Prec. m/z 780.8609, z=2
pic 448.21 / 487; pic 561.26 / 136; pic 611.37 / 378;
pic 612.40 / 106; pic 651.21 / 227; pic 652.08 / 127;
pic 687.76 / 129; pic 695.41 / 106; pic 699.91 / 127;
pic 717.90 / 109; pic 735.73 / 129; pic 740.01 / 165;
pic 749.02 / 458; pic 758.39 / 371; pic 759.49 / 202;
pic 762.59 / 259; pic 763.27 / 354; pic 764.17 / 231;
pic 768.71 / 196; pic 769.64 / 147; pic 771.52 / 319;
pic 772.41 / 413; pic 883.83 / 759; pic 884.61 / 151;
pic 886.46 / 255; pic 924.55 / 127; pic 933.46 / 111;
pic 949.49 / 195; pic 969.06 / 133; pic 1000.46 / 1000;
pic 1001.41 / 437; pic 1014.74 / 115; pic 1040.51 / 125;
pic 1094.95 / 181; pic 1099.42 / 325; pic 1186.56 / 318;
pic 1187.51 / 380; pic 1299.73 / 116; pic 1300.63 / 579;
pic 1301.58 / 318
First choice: M[Oxidation]LNSVNQFYWDK
Estimated confidence: 99%
Mods: oxidation on M1; Calculated monoisotopic mass: 1559.7079 Da; Bond coverage: 9 of 11; Order not shown by the fragments: M1-L2, D11-K12
What each peak is:
| m/z | ion |
|---|---|
| 1000.46 | y7 |
| 1300.63 | y10 |
| 448.21 | y3 |
| 1001.41 | y7 isotope |
| 611.37 | y4 |
| 758.39 | y5 |
| 1099.42 | y8 |
| 1186.56 | y9 |
| 1301.58 | y10 isotope |
| 886.46 | y6 |
| 759.49 | y5 isotope |
| 561.26 | b5 |
| 1299.73 | b10 |
| 933.46 | b8-NH3 |
| 612.40 | y4 isotope |

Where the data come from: Species listed for the study: Bathymodiolus thermophilus and Bathymodiolus azoricus. The sample: material: gill tissue. The protease used was trypsin. Expect fragment mass errors of up to 0.5 m/z.